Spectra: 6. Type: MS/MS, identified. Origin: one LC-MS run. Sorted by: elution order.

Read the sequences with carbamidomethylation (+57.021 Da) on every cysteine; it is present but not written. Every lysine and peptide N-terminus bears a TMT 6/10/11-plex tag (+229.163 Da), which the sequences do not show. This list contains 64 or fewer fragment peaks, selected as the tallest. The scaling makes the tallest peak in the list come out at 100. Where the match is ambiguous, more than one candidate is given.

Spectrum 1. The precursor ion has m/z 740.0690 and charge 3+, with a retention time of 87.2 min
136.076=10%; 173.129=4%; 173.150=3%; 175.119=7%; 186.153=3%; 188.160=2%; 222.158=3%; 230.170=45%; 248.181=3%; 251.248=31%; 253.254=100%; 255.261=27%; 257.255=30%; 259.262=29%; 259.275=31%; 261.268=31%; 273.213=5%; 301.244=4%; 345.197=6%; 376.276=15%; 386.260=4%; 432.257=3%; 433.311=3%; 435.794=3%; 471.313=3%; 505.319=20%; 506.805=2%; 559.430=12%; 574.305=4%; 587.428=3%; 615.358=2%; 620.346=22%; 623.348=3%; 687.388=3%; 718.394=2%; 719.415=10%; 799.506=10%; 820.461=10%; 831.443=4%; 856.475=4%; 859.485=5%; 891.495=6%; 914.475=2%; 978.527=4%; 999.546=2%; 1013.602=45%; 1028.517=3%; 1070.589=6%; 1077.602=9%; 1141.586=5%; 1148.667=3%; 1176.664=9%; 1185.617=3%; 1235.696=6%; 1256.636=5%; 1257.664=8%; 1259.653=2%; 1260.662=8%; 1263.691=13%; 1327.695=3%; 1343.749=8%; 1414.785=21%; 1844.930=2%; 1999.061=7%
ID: KM(ox)EVDYSATVDEK
Confidence: 99%
Other contenders: none close
Precursor error: +2.0 ppm; Intensity explained: 36%; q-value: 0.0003
Peak labels:
136.076=10% immonium Y; 173.129=4% unassigned; 173.150=3% unassigned; 175.119=7% unassigned; 186.153=3% unassigned; 188.160=2% unassigned; 222.158=3% unassigned; 230.170=45% intact tag; 248.181=3% unassigned; 251.248=31% unassigned; 253.254=100% unassigned; 255.261=27% unassigned; 257.255=30% unassigned; 259.262=29% unassigned; 259.275=31% unassigned; 261.268=31% unassigned; 273.213=5% unassigned; 301.244=4% unassigned; 345.197=6% unassigned; 376.276=15% y1; 386.260=4% unassigned; 432.257=3% b3^2; 433.311=3% unassigned; 435.794=3% unassigned; 471.313=3% unassigned; 505.319=20% y2; 506.805=2% unassigned; 559.430=12% a1; 574.305=4% unassigned; 587.428=3% b1; 615.358=2% unassigned; 620.346=22% y3; 623.348=3% unassigned; 687.388=3% unassigned; 718.394=2% unassigned; 719.415=10% y4; 799.506=10% b3-CH4SO; 820.461=10% y5; 831.443=4% unassigned; 856.475=4% unassigned; 859.485=5% unassigned; 891.495=6% y6; 914.475=2% unassigned; 978.527=4% y7; 999.546=2% unassigned; 1013.602=45% b5-CH4SO; 1028.517=3% unassigned; 1070.589=6% unassigned; 1077.602=9% b5; 1141.586=5% y8; 1148.667=3% unassigned; 1176.664=9% b6-CH4SO; 1185.617=3% unassigned; 1235.696=6% unassigned; 1256.636=5% unassigned; 1257.664=8% unassigned; 1259.653=2% unassigned; 1260.662=8% unassigned; 1263.691=13% b7-CH4SO; 1327.695=3% b7; 1343.749=8% unassigned; 1414.785=21% unassigned; 1844.930=2% unassigned; 1999.061=7% unassigned

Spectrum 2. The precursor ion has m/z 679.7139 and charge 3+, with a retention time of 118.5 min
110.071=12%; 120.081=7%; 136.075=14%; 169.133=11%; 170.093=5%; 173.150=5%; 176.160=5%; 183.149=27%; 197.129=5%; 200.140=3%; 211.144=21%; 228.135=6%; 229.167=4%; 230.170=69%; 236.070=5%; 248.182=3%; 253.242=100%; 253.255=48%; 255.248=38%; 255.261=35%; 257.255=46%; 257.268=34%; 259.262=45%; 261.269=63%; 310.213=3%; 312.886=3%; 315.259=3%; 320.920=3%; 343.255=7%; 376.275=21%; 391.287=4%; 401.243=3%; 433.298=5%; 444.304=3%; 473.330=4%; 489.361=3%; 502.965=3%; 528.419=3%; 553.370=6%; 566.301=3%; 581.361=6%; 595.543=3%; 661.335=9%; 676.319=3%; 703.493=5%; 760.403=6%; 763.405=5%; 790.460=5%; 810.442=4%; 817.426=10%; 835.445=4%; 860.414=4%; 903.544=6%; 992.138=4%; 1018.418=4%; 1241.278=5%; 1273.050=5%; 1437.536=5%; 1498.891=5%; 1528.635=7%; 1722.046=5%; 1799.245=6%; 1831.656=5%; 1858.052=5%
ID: STGEGVGPQEYTLIK
Confidence: 90%
Other contenders: none close
Precursor error: +0.1 ppm; Intensity explained: 17%; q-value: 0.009
Peak labels:
110.071=12% unassigned; 120.081=7% unassigned; 136.075=14% immonium Y; 169.133=11% unassigned; 170.093=5% unassigned; 173.150=5% unassigned; 176.160=5% unassigned; 183.149=27% unassigned; 197.129=5% unassigned; 200.140=3% unassigned; 211.144=21% unassigned; 228.135=6% unassigned; 229.167=4% unassigned; 230.170=69% intact tag; 236.070=5% unassigned; 248.182=3% unassigned; 253.242=100% unassigned; 253.255=48% unassigned; 255.248=38% unassigned; 255.261=35% unassigned; 257.255=46% unassigned; 257.268=34% unassigned; 259.262=45% unassigned; 261.269=63% unassigned; 310.213=3% unassigned; 312.886=3% unassigned; 315.259=3% unassigned; 320.920=3% unassigned; 343.255=7% unassigned; 376.275=21% y1; 391.287=4% unassigned; 401.243=3% unassigned; 433.298=5% unassigned; 444.304=3% unassigned; 473.330=4% unassigned; 489.361=3% y2; 502.965=3% unassigned; 528.419=3% unassigned; 553.370=6% unassigned; 566.301=3% unassigned; 581.361=6% unassigned; 595.543=3% unassigned; 661.335=9% b5; 676.319=3% unassigned; 703.493=5% y4; 760.403=6% b6; 763.405=5% unassigned; 790.460=5% unassigned; 810.442=4% y13^2; 817.426=10% b7; 835.445=4% unassigned; 860.414=4% unassigned; 903.544=6% unassigned; 992.138=4% unassigned; 1018.418=4% unassigned; 1241.278=5% unassigned; 1273.050=5% unassigned; 1437.536=5% unassigned; 1498.891=5% unassigned; 1528.635=7% unassigned; 1722.046=5% unassigned; 1799.245=6% unassigned; 1831.656=5% unassigned; 1858.052=5% unassigned

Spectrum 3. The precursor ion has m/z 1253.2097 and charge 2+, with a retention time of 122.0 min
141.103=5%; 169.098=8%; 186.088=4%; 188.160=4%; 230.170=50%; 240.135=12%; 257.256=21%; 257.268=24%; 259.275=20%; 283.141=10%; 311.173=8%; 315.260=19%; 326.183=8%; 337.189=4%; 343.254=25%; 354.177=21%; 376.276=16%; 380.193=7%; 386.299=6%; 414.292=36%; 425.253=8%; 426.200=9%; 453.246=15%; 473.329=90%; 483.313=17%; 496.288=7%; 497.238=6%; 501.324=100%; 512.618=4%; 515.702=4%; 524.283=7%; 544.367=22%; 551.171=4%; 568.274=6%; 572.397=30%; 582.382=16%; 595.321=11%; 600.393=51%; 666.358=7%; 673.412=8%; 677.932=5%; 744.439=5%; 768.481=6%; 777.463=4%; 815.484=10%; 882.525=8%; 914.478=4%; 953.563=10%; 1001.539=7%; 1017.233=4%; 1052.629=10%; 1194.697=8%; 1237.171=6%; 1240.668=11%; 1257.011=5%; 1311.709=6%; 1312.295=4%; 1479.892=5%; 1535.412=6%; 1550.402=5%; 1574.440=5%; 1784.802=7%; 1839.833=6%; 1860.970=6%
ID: LASVPAGGAVAAAPAAADAAEAPK
Confidence: 99%
Other contenders: none close
Precursor error: +1.8 ppm; Intensity explained: 75%; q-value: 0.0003
Peak labels:
141.103=5% internal PA-CO; 169.098=8% internal PA; 186.088=4% internal AGG; 188.160=4% unassigned; 230.170=50% intact tag; 240.135=12% internal AAP; 257.256=21% unassigned; 257.268=24% unassigned; 259.275=20% unassigned; 283.141=10% internal PAGG; 311.173=8% internal AAAP; 315.260=19% a1; 326.183=8% unassigned; 337.189=4% unassigned; 343.254=25% b1; 354.177=21% internal PAGGA; 376.276=16% y1; 380.193=7% unassigned; 386.299=6% a2; 414.292=36% b2; 425.253=8% unassigned; 426.200=9% internal PAAAD; 453.246=15% internal PAGGAV; 473.329=90% y2; 483.313=17% b3-H2O; 496.288=7% unassigned; 497.238=6% internal PAAADA; 501.324=100% b3; 512.618=4% unassigned; 515.702=4% unassigned; 524.283=7% unassigned; 544.367=22% y3; 551.171=4% unassigned; 568.274=6% unassigned; 572.397=30% a4; 582.382=16% b4-H2O; 595.321=11% unassigned; 600.393=51% b4; 666.358=7% unassigned; 673.412=8% y4; 677.932=5% unassigned; 744.439=5% y5; 768.481=6% b6; 777.463=4% unassigned; 815.484=10% y6; 882.525=8% b8; 914.478=4% unassigned; 953.563=10% b9; 1001.539=7% y8; 1017.233=4% unassigned; 1052.629=10% b10; 1194.697=8% b12; 1237.171=6% unassigned; 1240.668=11% y11; 1257.011=5% unassigned; 1311.709=6% y12; 1312.295=4% unassigned; 1479.892=5% unassigned; 1535.412=6% unassigned; 1550.402=5% unassigned; 1574.440=5% unassigned; 1784.802=7% unassigned; 1839.833=6% unassigned; 1860.970=6% unassigned

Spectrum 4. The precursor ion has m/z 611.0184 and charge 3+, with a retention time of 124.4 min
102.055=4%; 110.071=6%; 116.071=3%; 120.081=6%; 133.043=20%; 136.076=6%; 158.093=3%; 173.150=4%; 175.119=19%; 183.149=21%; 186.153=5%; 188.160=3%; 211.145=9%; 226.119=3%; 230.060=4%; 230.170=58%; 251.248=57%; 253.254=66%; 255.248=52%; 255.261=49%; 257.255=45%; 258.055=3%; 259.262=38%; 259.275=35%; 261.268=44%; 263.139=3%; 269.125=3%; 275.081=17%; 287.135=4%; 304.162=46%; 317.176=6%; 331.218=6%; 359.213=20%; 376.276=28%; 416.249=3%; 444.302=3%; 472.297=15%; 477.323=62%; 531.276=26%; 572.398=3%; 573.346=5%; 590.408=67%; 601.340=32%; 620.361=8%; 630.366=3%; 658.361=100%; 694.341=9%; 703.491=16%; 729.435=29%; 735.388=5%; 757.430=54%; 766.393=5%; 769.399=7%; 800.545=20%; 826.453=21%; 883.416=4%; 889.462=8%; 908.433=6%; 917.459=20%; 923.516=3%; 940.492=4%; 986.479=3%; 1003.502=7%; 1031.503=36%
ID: ELEGVCNPIITK
Confidence: 99%
Other contenders: none close
Precursor error: +0.4 ppm; Intensity explained: 48%; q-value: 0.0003
Peak labels:
102.055=4% immonium E; 110.071=6% unassigned; 116.071=3% unassigned; 120.081=6% unassigned; 133.043=20% immonium C(cam); 136.076=6% unassigned; 158.093=3% unassigned; 173.150=4% unassigned; 175.119=19% unassigned; 183.149=21% unassigned; 186.153=5% unassigned; 188.160=3% unassigned; 211.145=9% unassigned; 226.119=3% unassigned; 230.060=4% unassigned; 230.170=58% intact tag; 251.248=57% unassigned; 253.254=66% unassigned; 255.248=52% unassigned; 255.261=49% unassigned; 257.255=45% unassigned; 258.055=3% unassigned; 259.262=38% unassigned; 259.275=35% unassigned; 261.268=44% unassigned; 263.139=3% unassigned; 269.125=3% unassigned; 275.081=17% unassigned; 287.135=4% unassigned; 304.162=46% unassigned; 317.176=6% unassigned; 331.218=6% a1; 359.213=20% b1; 376.276=28% y1; 416.249=3% unassigned; 444.302=3% a2; 472.297=15% b2; 477.323=62% y2; 531.276=26% unassigned; 572.398=3% y3-H2O; 573.346=5% a3; 590.408=67% y3; 601.340=32% b3; 620.361=8% unassigned; 630.366=3% a4; 658.361=100% b4; 694.341=9% unassigned; 703.491=16% y4; 729.435=29% a5; 735.388=5% unassigned; 757.430=54% b5; 766.393=5% unassigned; 769.399=7% unassigned; 800.545=20% y5; 826.453=21% unassigned; 883.416=4% unassigned; 889.462=8% a6; 908.433=6% unassigned; 917.459=20% b6; 923.516=3% unassigned; 940.492=4% unassigned; 986.479=3% unassigned; 1003.502=7% a7; 1031.503=36% b7

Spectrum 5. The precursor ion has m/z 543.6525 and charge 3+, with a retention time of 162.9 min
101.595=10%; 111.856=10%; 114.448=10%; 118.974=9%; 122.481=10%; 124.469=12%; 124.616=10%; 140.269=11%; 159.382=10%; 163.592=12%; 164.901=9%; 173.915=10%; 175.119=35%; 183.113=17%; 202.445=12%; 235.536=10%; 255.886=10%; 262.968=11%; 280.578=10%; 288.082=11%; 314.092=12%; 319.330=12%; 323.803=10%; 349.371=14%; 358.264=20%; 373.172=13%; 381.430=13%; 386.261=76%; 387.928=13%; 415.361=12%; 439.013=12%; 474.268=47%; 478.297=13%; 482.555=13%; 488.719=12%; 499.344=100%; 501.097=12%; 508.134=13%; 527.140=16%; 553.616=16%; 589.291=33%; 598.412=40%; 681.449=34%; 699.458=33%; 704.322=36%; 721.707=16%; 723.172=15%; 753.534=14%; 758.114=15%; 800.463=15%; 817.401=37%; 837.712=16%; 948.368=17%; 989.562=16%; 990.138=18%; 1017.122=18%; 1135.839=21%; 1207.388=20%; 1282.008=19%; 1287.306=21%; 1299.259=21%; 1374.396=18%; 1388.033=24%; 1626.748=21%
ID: GVIVTILDDGIER
Confidence: 99%
Other contenders: none close
Precursor error: +0.5 ppm; Intensity explained: 41%; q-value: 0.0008
Peak labels:
101.595=10% unassigned; 111.856=10% unassigned; 114.448=10% unassigned; 118.974=9% unassigned; 122.481=10% unassigned; 124.469=12% unassigned; 124.616=10% unassigned; 140.269=11% unassigned; 159.382=10% unassigned; 163.592=12% unassigned; 164.901=9% unassigned; 173.915=10% unassigned; 175.119=35% y1; 183.113=17% unassigned; 202.445=12% unassigned; 235.536=10% unassigned; 255.886=10% unassigned; 262.968=11% unassigned; 280.578=10% unassigned; 288.082=11% internal DDG; 314.092=12% unassigned; 319.330=12% unassigned; 323.803=10% unassigned; 349.371=14% unassigned; 358.264=20% a2; 373.172=13% unassigned; 381.430=13% unassigned; 386.261=76% b2; 387.928=13% unassigned; 415.361=12% unassigned; 439.013=12% unassigned; 474.268=47% y4; 478.297=13% unassigned; 482.555=13% unassigned; 488.719=12% unassigned; 499.344=100% b3; 501.097=12% unassigned; 508.134=13% unassigned; 527.140=16% unassigned; 553.616=16% unassigned; 589.291=33% y5; 598.412=40% b4; 681.449=34% b5-H2O; 699.458=33% b5; 704.322=36% y6; 721.707=16% unassigned; 723.172=15% unassigned; 753.534=14% unassigned; 758.114=15% unassigned; 800.463=15% unassigned; 817.401=37% y7; 837.712=16% unassigned; 948.368=17% unassigned; 989.562=16% unassigned; 990.138=18% unassigned; 1017.122=18% unassigned; 1135.839=21% unassigned; 1207.388=20% unassigned; 1282.008=19% unassigned; 1287.306=21% unassigned; 1299.259=21% unassigned; 1374.396=18% unassigned; 1388.033=24% unassigned; 1626.748=21% unassigned

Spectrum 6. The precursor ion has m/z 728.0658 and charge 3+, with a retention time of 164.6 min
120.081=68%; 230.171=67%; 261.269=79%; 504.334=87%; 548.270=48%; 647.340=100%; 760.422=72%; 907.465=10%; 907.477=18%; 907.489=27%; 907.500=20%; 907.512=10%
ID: GTCVIFIDEIDSVGAK
Confidence: 90%
Other contenders: none close
Precursor error: -0.1 ppm; Intensity explained: 78%; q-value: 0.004
Peak labels:
120.081=68% immonium F; 230.171=67% intact tag; 261.269=79% unassigned; 504.334=87% y3; 548.270=48% b3; 647.340=100% b4; 760.422=72% b5; 907.465=10% unassigned; 907.477=18% unassigned; 907.489=27% b6; 907.500=20% unassigned; 907.512=10% unassigned

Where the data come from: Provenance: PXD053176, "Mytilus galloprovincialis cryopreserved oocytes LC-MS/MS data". Sample origin: Mytilus galloprovincialis. Sample details: material: oocytes; multiplexed conditions: seawater control, DMSO 1.5 M, ethylene glycol 1.5 M, each cryoprotectant with flash freezing or monitored slow freezing; fraction: 4. Peptides were generated by digestion with trypsin. The mass spectrometer was LTQ Orbitrap Elite.